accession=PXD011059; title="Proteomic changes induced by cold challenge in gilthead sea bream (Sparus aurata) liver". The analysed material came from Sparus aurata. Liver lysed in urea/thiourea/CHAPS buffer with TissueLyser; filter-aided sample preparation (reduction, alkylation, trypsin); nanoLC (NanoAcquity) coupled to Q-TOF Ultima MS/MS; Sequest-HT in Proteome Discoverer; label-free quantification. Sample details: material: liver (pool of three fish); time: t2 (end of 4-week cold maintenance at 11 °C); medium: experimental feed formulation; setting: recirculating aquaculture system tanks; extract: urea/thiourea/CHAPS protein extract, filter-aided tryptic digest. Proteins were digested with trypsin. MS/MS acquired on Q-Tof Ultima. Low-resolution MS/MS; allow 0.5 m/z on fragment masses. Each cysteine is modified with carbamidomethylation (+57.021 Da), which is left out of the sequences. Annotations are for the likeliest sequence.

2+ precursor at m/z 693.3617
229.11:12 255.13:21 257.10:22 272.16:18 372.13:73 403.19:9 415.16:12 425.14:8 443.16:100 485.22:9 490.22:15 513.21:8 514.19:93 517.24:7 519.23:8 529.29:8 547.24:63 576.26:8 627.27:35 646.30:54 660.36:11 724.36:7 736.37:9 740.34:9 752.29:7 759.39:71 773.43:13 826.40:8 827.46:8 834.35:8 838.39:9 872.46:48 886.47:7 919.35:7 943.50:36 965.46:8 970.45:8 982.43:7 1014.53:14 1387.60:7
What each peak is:
y2: 272.16
y3: 403.19
y4: 490.22
y5: 547.24
y6: 646.30
y7: 759.39
y8: 872.46
y9: 943.50
y10: 1014.53
b2: 257.10
b3: 372.13
b4: 443.16
b5: 514.19
b6: 627.27
b7: 740.34
y2-NH3: 255.13
y5-H2O: 529.29
b4-H2O: 425.14
b10-H2O: 965.46
a2: 229.11
a4: 415.16
Rank 1: [Formyl]-DIDAAILVGSMPR
ID confidence: likely
Also possible: [Formyl]-DLDAAILVGSMPR (unlikely)
Leucine and isoleucine cannot be told apart here.
Observed mass: 1384.709 Da